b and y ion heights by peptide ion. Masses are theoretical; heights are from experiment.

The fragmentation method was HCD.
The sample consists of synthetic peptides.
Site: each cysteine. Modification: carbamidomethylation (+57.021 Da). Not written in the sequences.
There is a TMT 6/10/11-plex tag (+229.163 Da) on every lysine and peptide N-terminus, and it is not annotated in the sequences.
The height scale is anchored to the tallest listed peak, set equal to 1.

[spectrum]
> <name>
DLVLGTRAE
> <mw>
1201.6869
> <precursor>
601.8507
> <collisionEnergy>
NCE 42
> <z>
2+
#m/z Intensität Zuordnung
148.060 0.180 y(1)
219.098 0.100 y(2)
345.197 0.730 b(1)
375.199 0.090 y(3)
458.281 0.690 b(2)
492.806 0.120 b(7)++
533.268 0.150 y(5)
557.350 1.000 b(3)
646.352 0.220 y(6)
670.434 0.340 b(4)
727.455 0.270 b(5)
745.420 0.170 y(7)
828.503 0.130 b(6)
858.504 0.730 y(8)

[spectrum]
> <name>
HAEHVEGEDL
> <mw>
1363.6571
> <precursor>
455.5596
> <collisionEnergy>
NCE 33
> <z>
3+
#m/z Intensität Zuordnung
132.102 0.340 y(1)
184.118 0.030 b(1)++
247.129 0.120 y(2)
284.158 0.090 b(3)++
352.688 1.000 b(4)++
367.229 0.150 b(1)
402.222 0.320 b(5)++
438.266 0.050 b(2)
466.743 0.410 b(6)++
495.254 0.330 b(7)++
559.775 0.190 b(8)++
567.309 0.330 b(3)
617.289 0.490 b(9)++
704.368 0.300 b(4)
803.436 0.070 b(5)

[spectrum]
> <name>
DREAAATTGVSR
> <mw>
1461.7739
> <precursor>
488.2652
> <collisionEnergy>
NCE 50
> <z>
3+
#m/z Intensität Zuordnung
175.119 1.000 y(1)
251.153 0.340 b(2)++
262.151 0.170 y(2)
315.674 0.170 b(3)++
345.197 0.430 b(1)
351.193 0.110 b(4)++
361.219 0.070 y(3)
386.711 0.230 b(5)++
418.241 0.390 y(4)
422.230 0.230 b(6)++
472.754 0.120 b(7)++
519.289 0.320 y(5)
523.277 0.120 b(8)++
551.788 0.110 b(9)++
559.799 0.050 y(11)++
620.336 0.210 y(6)
691.373 0.120 y(7)
701.378 0.070 b(4)
762.410 0.110 y(8)
772.415 0.070 b(5)
833.448 0.060 y(9)
962.490 0.080 y(10)

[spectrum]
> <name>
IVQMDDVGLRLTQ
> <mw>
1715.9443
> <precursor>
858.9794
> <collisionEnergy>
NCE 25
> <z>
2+
#m/z Intensität Zuordnung
343.254 0.333 b(1)
785.945 0.333 b(12)++
786.483 1.000 y(7)
816.449 0.333 b(5)
901.510 0.333 y(8)
931.476 0.667 b(6)

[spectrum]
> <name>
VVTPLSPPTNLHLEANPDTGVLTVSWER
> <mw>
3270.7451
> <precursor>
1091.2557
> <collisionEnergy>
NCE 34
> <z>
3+
#m/z Intensität Zuordnung
175.119 0.157 y(1)
329.239 0.314 b(1)
428.307 0.294 b(2)
529.355 0.490 b(3)
577.273 0.118 y(4)
739.492 0.235 b(5)
743.435 0.451 b(12)++
777.389 0.177 y(6)
799.977 0.177 b(13)++
826.524 1.000 b(6)
864.498 0.333 b(14)++
890.473 0.118 y(7)
900.017 0.157 b(15)++
957.038 0.196 b(16)++
962.482 0.098 y(17)++
1046.563 0.039 y(9)
1147.611 0.373 y(10)
1223.622 0.216 y(22)++
1235.720 0.098 b(10)
1348.804 0.235 b(11)
1359.690 0.549 y(12)
1372.206 0.059 y(25)++
1473.733 0.177 y(13)
1544.770 0.177 y(14)
1673.813 0.196 y(15)
1786.897 0.137 y(16)